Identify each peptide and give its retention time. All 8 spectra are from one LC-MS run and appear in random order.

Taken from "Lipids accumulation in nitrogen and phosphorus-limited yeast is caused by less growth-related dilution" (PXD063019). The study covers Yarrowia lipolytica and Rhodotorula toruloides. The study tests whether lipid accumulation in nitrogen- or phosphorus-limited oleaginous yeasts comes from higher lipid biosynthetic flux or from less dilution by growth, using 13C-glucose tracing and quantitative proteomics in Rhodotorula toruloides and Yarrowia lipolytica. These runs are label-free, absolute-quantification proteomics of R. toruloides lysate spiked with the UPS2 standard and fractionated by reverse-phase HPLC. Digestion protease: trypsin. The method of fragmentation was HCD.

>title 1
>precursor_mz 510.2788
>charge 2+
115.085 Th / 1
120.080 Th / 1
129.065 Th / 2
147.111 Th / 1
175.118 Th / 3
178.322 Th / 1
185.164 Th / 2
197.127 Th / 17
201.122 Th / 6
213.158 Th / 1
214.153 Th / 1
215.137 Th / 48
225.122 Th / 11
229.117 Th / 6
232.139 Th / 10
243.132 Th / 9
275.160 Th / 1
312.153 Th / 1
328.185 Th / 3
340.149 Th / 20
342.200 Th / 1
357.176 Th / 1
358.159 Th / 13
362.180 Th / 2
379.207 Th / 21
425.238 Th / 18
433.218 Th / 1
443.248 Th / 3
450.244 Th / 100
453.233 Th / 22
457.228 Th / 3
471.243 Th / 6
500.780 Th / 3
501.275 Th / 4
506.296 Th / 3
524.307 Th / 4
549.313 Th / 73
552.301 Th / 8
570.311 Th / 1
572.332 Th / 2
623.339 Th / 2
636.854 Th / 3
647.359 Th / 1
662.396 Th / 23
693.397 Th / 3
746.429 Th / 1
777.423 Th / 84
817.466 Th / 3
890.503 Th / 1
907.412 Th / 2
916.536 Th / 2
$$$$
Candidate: EIDLVAFGR [secure]
Fragment annotation: immonium F at 120.08, y1 at 175.12, int. LV-CO at 185.16, int. ID-CO at 201.12, int. LV at 213.16, a2 at 215.14, b2-H2O at 225.12, int. ID at 229.12, y2 at 232.14, b2 at 243.13, y5 2+ at 275.16, int. DLV at 328.19, b3-H2O at 340.15, int. IDL at 342.20, b3 at 358.16, y3-NH3 at 362.18, y3 at 379.21, y4-NH3 at 433.22, a4 at 443.25, y4 at 450.24, b4-H2O at 453.23, b4 at 471.24, precursor-H2O 2+ at 501.28, y5 at 549.31, b5-H2O at 552.30, b5 at 570.31, b6-H2O at 623.34, y6 at 662.40, y7 at 777.42, y8 at 890.50
RT: 67.7 min

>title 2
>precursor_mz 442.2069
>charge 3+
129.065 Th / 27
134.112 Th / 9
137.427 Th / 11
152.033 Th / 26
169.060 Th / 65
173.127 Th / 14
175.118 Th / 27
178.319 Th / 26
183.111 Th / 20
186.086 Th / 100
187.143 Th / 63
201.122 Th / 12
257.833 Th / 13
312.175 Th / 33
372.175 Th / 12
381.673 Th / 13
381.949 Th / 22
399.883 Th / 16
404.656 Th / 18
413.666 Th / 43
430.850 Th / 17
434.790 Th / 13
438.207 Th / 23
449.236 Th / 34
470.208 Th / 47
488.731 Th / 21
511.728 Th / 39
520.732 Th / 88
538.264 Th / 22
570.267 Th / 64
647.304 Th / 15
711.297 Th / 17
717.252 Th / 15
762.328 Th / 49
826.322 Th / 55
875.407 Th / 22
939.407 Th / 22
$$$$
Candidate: GQVTIDM(ox)DHHR [secure]
Fragment annotation: b2-NH3 at 169.06, int. VT-CO at 173.13, y1 at 175.12, int. VT-H2O at 183.11, b2 at 186.09, int. VT at 201.12, y2 at 312.18, y6-H2O 2+ at 404.66, y6 2+ at 413.67, y7-CH4SO 2+ at 438.21, y3 at 449.24, y7 2+ at 470.21, y8-CH4SO 2+ at 488.73, y8-H2O 2+ at 511.73, y8 2+ at 520.73, y9-CH4SO 2+ at 538.26, y9 2+ at 570.27, y5 at 711.30, y6-CH4SO at 762.33, y6 at 826.32, y7-CH4SO at 875.41, y7 at 939.41
RT: 15.1 min

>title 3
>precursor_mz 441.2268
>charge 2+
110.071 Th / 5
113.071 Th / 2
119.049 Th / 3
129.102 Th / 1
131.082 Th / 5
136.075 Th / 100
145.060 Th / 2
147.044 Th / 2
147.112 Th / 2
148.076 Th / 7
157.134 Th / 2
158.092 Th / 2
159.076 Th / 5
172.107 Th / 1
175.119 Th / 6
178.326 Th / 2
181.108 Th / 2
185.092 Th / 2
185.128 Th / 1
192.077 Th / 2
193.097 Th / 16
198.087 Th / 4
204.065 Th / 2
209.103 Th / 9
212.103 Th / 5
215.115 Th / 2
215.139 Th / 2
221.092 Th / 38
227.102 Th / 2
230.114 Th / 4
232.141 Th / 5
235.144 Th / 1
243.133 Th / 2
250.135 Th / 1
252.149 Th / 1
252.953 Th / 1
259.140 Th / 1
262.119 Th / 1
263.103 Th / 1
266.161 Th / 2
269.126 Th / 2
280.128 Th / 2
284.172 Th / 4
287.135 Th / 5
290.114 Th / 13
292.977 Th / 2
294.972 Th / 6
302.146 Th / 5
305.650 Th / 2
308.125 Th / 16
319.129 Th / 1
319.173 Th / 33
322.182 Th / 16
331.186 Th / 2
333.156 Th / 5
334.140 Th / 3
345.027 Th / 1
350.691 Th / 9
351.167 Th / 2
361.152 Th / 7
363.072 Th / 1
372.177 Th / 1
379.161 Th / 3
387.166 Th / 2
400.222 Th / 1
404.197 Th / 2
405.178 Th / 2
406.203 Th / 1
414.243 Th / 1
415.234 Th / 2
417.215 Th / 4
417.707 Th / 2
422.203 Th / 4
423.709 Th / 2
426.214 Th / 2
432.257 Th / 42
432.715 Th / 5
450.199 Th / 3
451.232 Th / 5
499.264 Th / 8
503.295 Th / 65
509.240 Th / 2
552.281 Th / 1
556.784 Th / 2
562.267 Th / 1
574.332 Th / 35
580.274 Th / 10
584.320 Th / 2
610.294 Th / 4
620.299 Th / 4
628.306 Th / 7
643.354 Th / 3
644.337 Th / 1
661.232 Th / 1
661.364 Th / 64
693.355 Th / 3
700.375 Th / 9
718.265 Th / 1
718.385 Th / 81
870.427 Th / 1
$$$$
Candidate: YGSAAISGR [secure]
Fragment annotation: int. SA-CO at 131.08, immonium Y at 136.08, int. GS at 145.06, int. AI-CO at 157.13, y1-NH3 at 158.09, int. SA at 159.08, y1 at 175.12, int. AI at 185.13, a2 at 193.10, int. SAA-H2O at 212.10, y2-NH3 at 215.12, b2 at 221.09, int. SAA at 230.11, y2 at 232.14, y5 2+ at 252.15, a3 at 280.13, int. GSAA at 287.14, b3-H2O at 290.11, y3-NH3 at 302.15, b3 at 308.13, y3 at 319.17, y7-H2O 2+ at 322.18, y7 2+ at 331.19, y8-H2O 2+ at 350.69, a4 at 351.17, b4-H2O at 361.15, b4 at 379.16, y4-H2O at 414.24, y4-NH3 at 415.23, a5 at 422.20, y4 at 432.26, precursor-NH3 2+ at 432.72, b5 at 450.20, y5 at 503.30, y6 at 574.33, y7-H2O at 643.35, y7-NH3 at 644.34, y7 at 661.36, y8-H2O at 700.38, y8 at 718.39
RT: 19.6 min

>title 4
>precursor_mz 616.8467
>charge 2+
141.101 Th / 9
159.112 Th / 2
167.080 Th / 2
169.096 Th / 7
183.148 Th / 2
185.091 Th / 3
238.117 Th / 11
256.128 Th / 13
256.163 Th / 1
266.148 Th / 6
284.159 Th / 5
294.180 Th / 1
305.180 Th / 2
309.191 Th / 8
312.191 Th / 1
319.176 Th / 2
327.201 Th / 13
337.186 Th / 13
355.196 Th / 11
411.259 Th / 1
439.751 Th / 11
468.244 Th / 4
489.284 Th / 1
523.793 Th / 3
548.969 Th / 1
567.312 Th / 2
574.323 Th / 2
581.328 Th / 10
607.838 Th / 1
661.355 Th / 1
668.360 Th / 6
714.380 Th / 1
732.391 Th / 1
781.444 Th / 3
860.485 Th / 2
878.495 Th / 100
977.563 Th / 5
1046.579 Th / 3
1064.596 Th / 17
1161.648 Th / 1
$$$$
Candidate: APSVPITVYSAK [probable]; or APSVPLTVYSAK [outside chance]
Fragment annotation for the first candidate: a2 at 141.10, int. PS-H2O at 167.08, b2 at 169.10, int. PS at 185.09, b3-H2O at 238.12, b3 at 256.13, int. PSV-H2O at 266.15, int. PSV at 284.16, int. PIT-H2O at 294.18, y3 at 305.18, int. PIT at 312.19, a4 at 327.20, b4-H2O at 337.19, b4 at 355.20, int. VPIT at 411.26, y8 2+ at 439.75, y4 at 468.24, y9 2+ at 489.28, y10-H2O 2+ at 523.79, y5 at 567.31, int. PITVY at 574.32, y11 2+ at 581.33, precursor-H2O 2+ at 607.84, int. PITVYS at 661.36, y6 at 668.36, y7 at 781.44, y8-H2O at 860.49, y8 at 878.50, y9 at 977.56, y10-H2O at 1046.58, y10 at 1064.60, y11 at 1161.65
RT: 52.5 min

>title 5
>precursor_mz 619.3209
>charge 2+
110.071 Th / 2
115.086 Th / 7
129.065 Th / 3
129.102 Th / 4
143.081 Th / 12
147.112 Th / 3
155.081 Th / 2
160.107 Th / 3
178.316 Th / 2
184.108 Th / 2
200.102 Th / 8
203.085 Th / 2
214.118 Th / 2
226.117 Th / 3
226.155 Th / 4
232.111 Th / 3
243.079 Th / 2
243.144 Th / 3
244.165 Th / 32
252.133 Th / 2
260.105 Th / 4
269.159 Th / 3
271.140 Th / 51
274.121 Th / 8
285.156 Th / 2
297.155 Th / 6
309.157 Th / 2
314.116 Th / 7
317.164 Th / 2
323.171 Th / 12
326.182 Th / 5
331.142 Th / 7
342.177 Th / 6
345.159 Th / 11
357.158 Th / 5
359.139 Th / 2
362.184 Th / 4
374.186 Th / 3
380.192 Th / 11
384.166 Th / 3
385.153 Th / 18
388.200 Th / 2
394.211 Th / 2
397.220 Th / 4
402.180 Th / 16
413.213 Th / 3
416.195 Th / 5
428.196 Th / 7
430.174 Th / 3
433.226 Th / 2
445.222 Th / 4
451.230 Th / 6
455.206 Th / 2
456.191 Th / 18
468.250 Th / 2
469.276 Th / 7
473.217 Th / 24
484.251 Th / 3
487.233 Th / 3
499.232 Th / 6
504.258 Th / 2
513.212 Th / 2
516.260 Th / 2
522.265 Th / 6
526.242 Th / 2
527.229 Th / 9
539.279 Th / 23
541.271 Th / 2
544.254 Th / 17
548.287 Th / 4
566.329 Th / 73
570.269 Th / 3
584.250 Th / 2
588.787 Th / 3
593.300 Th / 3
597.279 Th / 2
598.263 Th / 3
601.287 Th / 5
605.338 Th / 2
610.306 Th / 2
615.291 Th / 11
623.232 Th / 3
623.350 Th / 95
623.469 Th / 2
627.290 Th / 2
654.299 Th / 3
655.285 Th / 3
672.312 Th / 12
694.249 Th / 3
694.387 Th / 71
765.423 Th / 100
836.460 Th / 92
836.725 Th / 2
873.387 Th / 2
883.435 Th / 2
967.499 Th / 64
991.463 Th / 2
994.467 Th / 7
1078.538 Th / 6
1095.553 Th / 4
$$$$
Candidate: AAQMAAAGPPQPK [secure]
Fragment annotation: a2 at 115.09, int. AG at 129.07, y1-H2O at 129.10, b2 at 143.08, y1 at 147.11, int. GP at 155.08, int. AQ at 200.10, int. MA at 203.09, int. AAA at 214.12, int. PQ at 226.12, y2-H2O at 226.16, int. QM-CO at 232.11, a3 at 243.14, y2 at 244.17, int. GPP at 252.13, int. QM at 260.11, b3 at 271.14, int. MAA at 274.12, int. AAGP at 297.16, int. PPQ at 323.17, int. AQM at 331.14, int. MAAA at 345.16, a4 at 374.19, int. GPPQ at 380.19, b4-H2O at 384.17, b4-NH3 at 385.15, b4 at 402.18, a5 at 445.22, b5-H2O at 455.21, b5-NH3 at 456.19, y4 at 469.28, b5 at 473.22, y10 2+ at 484.25, a6 at 516.26, b6-H2O at 526.24, b6-NH3 at 527.23, b6 at 544.25, y11 2+ at 548.29, y5 at 566.33, b7-H2O at 597.28, b7-NH3 at 598.26, b7 at 615.29, y6 at 623.35, b8-H2O at 654.30, b8-NH3 at 655.29, b8 at 672.31, y7 at 694.39, y8 at 765.42, y9 at 836.46, y10 at 967.50, b11 at 994.47, y11-NH3 at 1078.54, y11 at 1095.55
RT: 26.4 min

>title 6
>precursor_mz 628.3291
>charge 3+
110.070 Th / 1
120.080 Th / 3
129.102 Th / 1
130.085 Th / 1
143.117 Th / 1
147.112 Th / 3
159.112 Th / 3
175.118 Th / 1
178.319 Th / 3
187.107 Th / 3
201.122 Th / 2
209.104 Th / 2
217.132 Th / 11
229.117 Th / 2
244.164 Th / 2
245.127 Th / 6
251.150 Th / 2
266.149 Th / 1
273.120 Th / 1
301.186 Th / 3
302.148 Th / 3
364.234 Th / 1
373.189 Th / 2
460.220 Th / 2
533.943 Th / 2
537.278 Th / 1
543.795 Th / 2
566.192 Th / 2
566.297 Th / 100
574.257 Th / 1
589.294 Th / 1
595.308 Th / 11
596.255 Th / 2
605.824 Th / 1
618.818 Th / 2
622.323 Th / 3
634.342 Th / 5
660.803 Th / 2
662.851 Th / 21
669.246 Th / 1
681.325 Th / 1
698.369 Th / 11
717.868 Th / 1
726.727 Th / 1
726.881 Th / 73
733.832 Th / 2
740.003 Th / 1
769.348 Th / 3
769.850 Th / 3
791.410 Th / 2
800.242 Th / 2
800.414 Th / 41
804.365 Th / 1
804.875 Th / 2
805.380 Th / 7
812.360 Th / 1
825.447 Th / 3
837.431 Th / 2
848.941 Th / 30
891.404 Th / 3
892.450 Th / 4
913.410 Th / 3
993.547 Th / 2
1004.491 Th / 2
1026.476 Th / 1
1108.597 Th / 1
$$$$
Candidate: VSPFGAGGGTARPGPSSVGPK [secure]
Fragment annotation: immonium F at 120.08, y1-H2O at 129.10, y1-NH3 at 130.09, y1 at 147.11, a2 at 159.11, b2 at 187.11, int. PF-CO at 217.13, y2 at 244.16, int. PF at 245.13, b3-H2O at 266.15, int. GGGT at 273.12, y3 at 301.19, int. PFG at 302.15, int. PFGA at 373.19, y18 3+ at 533.94, y19 3+ at 566.30, y20 3+ at 595.31, y13 2+ at 605.82, precursor-H2O 3+ at 622.32, y14 2+ at 634.34, y15 2+ at 662.85, y16 2+ at 698.37, y17-H2O 2+ at 717.87, y17 2+ at 726.88, y18-H2O 2+ at 791.41, y18 2+ at 800.41, y9 at 825.45, y19 2+ at 848.94, y20 2+ at 892.45
RT: 38.8 min

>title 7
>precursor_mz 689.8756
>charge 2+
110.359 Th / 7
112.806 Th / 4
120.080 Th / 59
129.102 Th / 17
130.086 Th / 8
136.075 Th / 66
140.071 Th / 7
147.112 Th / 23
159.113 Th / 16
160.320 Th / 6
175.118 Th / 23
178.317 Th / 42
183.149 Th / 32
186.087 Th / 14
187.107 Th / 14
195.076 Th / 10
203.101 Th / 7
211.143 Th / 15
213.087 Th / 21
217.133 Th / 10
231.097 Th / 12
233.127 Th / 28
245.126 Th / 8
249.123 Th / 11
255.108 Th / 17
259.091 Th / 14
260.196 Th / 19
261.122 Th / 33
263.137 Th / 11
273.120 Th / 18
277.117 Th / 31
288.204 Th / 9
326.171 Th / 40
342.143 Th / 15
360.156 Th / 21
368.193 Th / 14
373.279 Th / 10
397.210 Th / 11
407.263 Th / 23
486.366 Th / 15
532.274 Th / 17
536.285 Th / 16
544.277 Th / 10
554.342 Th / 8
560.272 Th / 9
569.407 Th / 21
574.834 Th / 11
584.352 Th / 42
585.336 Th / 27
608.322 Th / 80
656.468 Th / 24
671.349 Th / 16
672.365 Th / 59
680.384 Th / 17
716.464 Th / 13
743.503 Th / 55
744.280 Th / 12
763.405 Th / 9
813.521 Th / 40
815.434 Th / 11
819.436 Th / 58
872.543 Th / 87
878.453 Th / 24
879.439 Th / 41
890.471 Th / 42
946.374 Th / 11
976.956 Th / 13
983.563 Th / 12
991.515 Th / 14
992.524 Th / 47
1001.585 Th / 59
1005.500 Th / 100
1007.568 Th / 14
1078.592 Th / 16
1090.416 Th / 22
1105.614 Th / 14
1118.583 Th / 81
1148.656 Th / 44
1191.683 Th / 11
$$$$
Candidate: ETFEESGLLLLK [secure]
Fragment annotation: immonium F at 120.08, y1-H2O at 129.10, y1-NH3 at 130.09, y1 at 147.11, a2 at 203.10, b2-H2O at 213.09, b2 at 231.10, y2 at 260.20, b3-H2O at 360.16, y3 at 373.28, y4 at 486.37, y10 2+ at 574.83, y6 at 656.47, y7 at 743.50, y8 at 872.54, y9-H2O at 983.56, y9 at 1001.59, y10 at 1148.66
RT: 78.4 min

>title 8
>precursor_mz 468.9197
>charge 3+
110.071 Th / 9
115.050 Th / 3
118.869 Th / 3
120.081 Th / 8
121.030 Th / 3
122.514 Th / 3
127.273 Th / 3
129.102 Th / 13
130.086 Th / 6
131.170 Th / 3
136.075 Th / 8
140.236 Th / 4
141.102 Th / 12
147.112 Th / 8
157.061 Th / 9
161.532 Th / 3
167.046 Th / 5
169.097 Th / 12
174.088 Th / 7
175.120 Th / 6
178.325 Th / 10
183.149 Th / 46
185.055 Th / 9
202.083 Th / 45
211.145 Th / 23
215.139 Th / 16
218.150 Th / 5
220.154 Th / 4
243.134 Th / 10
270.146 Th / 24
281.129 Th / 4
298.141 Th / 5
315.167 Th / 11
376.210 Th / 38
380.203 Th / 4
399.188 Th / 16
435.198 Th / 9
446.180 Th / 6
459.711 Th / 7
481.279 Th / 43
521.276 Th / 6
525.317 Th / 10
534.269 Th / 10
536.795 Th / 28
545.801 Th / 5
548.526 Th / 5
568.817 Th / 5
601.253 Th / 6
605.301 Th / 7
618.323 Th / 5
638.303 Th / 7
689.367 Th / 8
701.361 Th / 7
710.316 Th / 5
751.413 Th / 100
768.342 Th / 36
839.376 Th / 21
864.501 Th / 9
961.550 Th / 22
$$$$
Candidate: SNLEPLPEHAVAK [secure]
Fragment annotation: immonium H at 110.07, y1-H2O at 129.10, y1-NH3 at 130.09, y1 at 147.11, a2 at 174.09, int. PL-CO at 183.15, b2-NH3 at 185.06, b2 at 202.08, int. PL at 211.15, int. LE-CO at 215.14, y2 at 218.15, int. LE at 243.13, b3-NH3 at 298.14, b3 at 315.17, y7 2+ at 376.21, int. PEHA at 435.20, y9 2+ at 481.28, y5 at 525.32, int. PEHAV at 534.27, y10-H2O 2+ at 536.80, y10 2+ at 545.80, y8 at 864.50, y9 at 961.55
RT: 37.3 min